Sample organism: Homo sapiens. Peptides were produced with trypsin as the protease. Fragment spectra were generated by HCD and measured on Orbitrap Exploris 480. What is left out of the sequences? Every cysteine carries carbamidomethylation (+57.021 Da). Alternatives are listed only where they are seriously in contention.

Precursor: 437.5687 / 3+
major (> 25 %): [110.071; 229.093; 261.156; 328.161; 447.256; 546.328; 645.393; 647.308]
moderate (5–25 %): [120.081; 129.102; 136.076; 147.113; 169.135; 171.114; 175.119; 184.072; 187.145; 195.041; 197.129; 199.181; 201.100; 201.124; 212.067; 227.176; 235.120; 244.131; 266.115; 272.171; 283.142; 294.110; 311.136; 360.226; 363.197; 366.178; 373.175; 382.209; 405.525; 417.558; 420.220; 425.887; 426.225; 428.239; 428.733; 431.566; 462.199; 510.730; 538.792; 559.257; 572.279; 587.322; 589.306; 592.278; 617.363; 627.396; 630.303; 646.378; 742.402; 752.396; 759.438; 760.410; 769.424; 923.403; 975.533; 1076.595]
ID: HPTGGSFIRPNK (very high, 99%)
Error: -3.7 ppm | Share of listed intensity explained: 20% | Bonds covered: 6 of 11 | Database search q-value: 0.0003 | Taxon: Homo sapiens
Identified fragments:
Imm-H: 110.071
Imm-F: 120.081
y1-H2O: 129.102
y1: 147.113
b2: 235.120
y2-NH3: 244.131
y2: 261.156
p-H2O+++: 431.566
y10++: 538.792
y11++: 587.322
y5: 627.396
y9: 975.533
y10: 1076.595
Looks chimeric with: NNVVSVNK, charge 2, m/z 437.24; its peaks: b2 229.093, b3 328.161, y3 360.226, y4 447.256, y5 546.328, y6 645.393, y7 759.438